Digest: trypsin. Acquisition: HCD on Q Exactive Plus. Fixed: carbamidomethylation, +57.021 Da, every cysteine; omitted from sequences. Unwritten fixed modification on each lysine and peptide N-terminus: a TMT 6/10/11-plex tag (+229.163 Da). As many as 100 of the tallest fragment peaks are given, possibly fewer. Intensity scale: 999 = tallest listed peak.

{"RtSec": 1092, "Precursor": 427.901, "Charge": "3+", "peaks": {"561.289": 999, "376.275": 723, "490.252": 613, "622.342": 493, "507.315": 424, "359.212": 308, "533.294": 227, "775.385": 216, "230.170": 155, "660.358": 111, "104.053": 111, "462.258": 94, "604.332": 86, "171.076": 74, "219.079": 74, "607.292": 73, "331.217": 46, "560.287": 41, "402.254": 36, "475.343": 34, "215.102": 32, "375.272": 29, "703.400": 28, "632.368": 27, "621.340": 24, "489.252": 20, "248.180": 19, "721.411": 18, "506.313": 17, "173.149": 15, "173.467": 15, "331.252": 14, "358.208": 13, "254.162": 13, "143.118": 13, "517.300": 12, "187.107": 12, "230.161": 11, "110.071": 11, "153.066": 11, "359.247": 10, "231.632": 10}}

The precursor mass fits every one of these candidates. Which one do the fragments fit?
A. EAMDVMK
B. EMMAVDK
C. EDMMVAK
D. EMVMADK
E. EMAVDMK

EMAVDMK, listed as E. Number of matched b and y ions: 7 for A, 3 for B, 2 for C, 3 for D and 10 for E.

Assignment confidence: 99%
Identified fragments: 104.053 -> M immonium | 187.107 -> internal VD-CO | 215.102 -> internal VD | 230.170 -> whole tag | 254.162 -> y2(2+) | 331.217 -> a1 | 359.212 -> b1 | 359.247 -> y1-NH3 | 376.275 -> y1 | 462.258 -> a2 | 490.252 -> b2 | 507.315 -> y2 | 533.294 -> a3 | 561.289 -> b3 | 604.332 -> y3-H2O | 622.342 -> y3 | 660.358 -> b4 | 703.400 -> y4-H2O | 721.411 -> y4 | 775.385 -> b5